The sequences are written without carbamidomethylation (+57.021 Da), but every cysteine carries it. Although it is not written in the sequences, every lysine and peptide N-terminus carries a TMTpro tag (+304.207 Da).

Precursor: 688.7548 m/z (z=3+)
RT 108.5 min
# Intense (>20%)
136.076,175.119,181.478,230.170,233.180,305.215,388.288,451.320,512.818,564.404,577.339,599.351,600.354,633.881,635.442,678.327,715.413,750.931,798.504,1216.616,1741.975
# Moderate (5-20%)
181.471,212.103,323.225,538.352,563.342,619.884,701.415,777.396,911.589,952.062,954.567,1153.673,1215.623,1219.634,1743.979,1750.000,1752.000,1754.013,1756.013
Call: KGTEELYAIK (confidence 0.99)
Formula: C76[13C]21H161N15[15N]6O26 | Precursor error: -1.1 ppm | Neutral mass: 2063.243 Da
Fragment matches: y1+ +K (451.320) | y2+ +I (564.404) | y3+ +A (635.442) | y4+ +Y (798.504) | y5+ +L (911.589) | b4++ (512.818) | b5+ +E (1153.673) | b5++ (577.339) | b6++ +L (633.881) | b7++ +Y (715.413) | b8++ +A (750.931) | Y immonium (136.076) | whole tag (305.215)

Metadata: The study's record names Homo sapiens and Mus musculus. Conditions of this sample: run type: fraction series; material: hippocampus; tmt channels: wild type and Crbn knockout mice (4 each); fraction: 14. Cleaved with trypsin. Instrument: Orbitrap Eclipse (fragmentation by HCD).